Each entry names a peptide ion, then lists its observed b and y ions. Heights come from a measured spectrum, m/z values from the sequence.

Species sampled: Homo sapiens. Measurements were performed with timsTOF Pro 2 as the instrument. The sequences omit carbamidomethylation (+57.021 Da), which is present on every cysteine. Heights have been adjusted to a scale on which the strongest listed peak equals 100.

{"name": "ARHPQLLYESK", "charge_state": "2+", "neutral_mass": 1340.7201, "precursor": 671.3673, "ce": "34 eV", "x": [228.146, 365.204, 462.257, 526.251, 590.316, 703.400, 816.484, 880.477, 1108.590], "I": [19, 51, 14, 35, 100, 33, 33, 68, 47], "assignment": ["b2", "b3", "b4", "y4", "b5", "b6", "b7", "y7", "b9"]}

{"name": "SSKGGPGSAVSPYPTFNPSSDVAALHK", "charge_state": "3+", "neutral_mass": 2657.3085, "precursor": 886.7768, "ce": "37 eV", "x": [360.188, 397.256, 417.209, 458.230, 468.293, 506.757, 512.775, 539.330, 569.796, 571.283, 588.288, 636.815, 638.398, 643.330, 658.315, 687.338, 742.381, 753.425, 760.873, 817.894, 823.912, 828.421, 840.457, 872.439, 915.453, 915.955, 927.489, 1001.007, 1024.542, 1060.500, 1121.561, 1138.585, 1175.569, 1178.582, 1188.079, 1285.654, 1373.670, 1386.701, 1483.754, 1520.738, 1634.781, 1646.817], "I": [41, 11, 60, 70, 46, 51, 100, 42, 20, 31, 29, 22, 12, 79, 25, 13, 98, 34, 54, 52, 50, 20, 47, 46, 43, 38, 20, 11, 59, 11, 84, 47, 64, 23, 41, 12, 10, 12, 34, 30, 12, 25], "assignment": ["b4", "y3", "b5", "b11^2+", "y4", "b12^2+", "y10^2+", "y5", "y11^2+", "b7", "b13^2+", "b14^2+", "y6", "y12^2+", "b8", "b15^2+", "y14^2+", "y7", "b16^2+", "b17^2+", "y15^2+", "b10", "y8", "y16^2+", "b11", "y17^2+", "y9", "y19^2+", "y10", "b22^2+", "y22^2+", "y11", "b13", "y24^2+", "b25^2+", "y12", "b15", "y13", "y14", "b16", "b17", "y15"]}

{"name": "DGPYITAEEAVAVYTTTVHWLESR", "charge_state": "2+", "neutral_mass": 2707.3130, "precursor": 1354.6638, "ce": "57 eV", "x": [433.172, 504.278, 546.256, 647.304, 690.357, 718.341, 827.416, 847.383, 976.426, 1027.532, 1047.463, 1128.580, 1146.531, 1217.568, 1229.627, 1316.637, 1392.691, 1479.700, 1491.759, 1562.796, 1661.865], "I": [36, 100, 80, 50, 28, 76, 49, 12, 56, 54, 12, 30, 12, 40, 11, 26, 26, 12, 11, 11, 11], "assignment": ["b4", "y4", "b5", "b6", "y5", "b7", "y6", "b8", "b9", "y8", "b10", "y9", "b11", "b12", "y10", "b13", "y11", "b14", "y12", "y13", "y14"]}

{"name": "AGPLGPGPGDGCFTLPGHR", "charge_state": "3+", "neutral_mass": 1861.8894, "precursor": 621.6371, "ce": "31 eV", "x": [226.119, 290.172, 312.178, 369.199, 396.224, 414.230, 466.252, 493.277, 522.756, 550.298, 579.336, 647.351, 657.306, 680.384, 685.817, 704.373, 734.344, 762.854, 819.400, 827.452, 876.421, 987.483, 1036.452, 1044.504, 1159.531, 1216.553, 1284.568, 1313.606, 1370.627], "I": [22, 62, 21, 21, 31, 19, 100, 33, 61, 19, 32, 8, 24, 54, 27, 8, 24, 60, 47, 23, 21, 9, 9, 40, 7, 14, 33, 17, 7], "assignment": ["b3", "y5^2+", "y2", "y3", "b5", "y7^2+", "y4", "b6", "y9^2+", "b7", "y5", "b8", "y12^2+", "y6", "y13^2+", "b9", "y14^2+", "y15^2+", "b10", "y7", "b11", "y8", "b12", "y9", "y10", "y11", "b14", "y12", "y13"]}

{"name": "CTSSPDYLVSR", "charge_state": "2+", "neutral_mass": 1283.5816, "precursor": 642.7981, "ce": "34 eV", "x": [262.086, 262.151, 349.118, 361.219, 436.150, 474.303, 637.367, 752.394, 849.446, 936.479, 1023.511, 1124.558], "I": [58, 73, 52, 40, 39, 63, 84, 28, 38, 70, 100, 62], "assignment": ["b2", "y2", "b3", "y3", "b4", "y4", "y5", "y6", "y7", "y8", "y9", "y10"]}

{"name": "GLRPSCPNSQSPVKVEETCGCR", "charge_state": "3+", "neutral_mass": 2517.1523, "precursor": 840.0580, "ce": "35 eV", "x": [392.171, 485.232, 505.705, 511.299, 552.202, 569.753, 592.777, 653.249, 667.813, 754.886, 775.359, 804.420, 818.875, 882.425, 911.335, 933.462, 969.457, 1096.480, 1097.516, 1138.498, 1184.548, 1334.619], "I": [32, 62, 61, 15, 68, 72, 15, 31, 34, 59, 65, 100, 37, 34, 34, 58, 15, 41, 87, 55, 15, 55], "assignment": ["y3", "b9^2+", "y8^2+", "b5", "y4", "y9^2+", "b11^2+", "y5", "y11^2+", "b14^2+", "y13^2+", "b15^2+", "y14^2+", "b8", "y7", "b17^2+", "b9", "y19^2+", "b10", "y9", "b11", "y11"]}

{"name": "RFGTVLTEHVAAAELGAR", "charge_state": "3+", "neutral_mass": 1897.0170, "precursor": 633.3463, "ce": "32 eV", "x": [361.198, 416.262, 497.775, 521.277, 545.304, 561.314, 570.812, 606.330, 612.820, 616.341, 641.849, 674.398, 677.367, 687.378, 758.416, 775.446, 857.484, 904.489, 1041.548, 1224.633], "I": [21, 58, 32, 100, 17, 23, 29, 40, 10, 17, 8, 30, 31, 36, 37, 7, 50, 75, 63, 7], "assignment": ["b3", "y4", "y10^2+", "b9^2+", "y5", "b5", "b10^2+", "b11^2+", "y12^2+", "y6", "b12^2+", "b6", "b13^2+", "y7", "y8", "b7", "y9", "b8", "b9", "y12"]}

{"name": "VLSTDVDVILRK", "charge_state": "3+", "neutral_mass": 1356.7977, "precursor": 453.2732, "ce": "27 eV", "x": [416.298, 421.777, 479.290, 529.382, 529.814, 573.330, 628.450, 743.477, 842.546, 957.573, 1058.620, 1145.652], "I": [81, 12, 68, 49, 46, 10, 67, 100, 38, 47, 30, 62], "assignment": ["y3", "y7^2+", "y8^2+", "y4", "y9^2+", "y10^2+", "y5", "y6", "y7", "y8", "y9", "y10"]}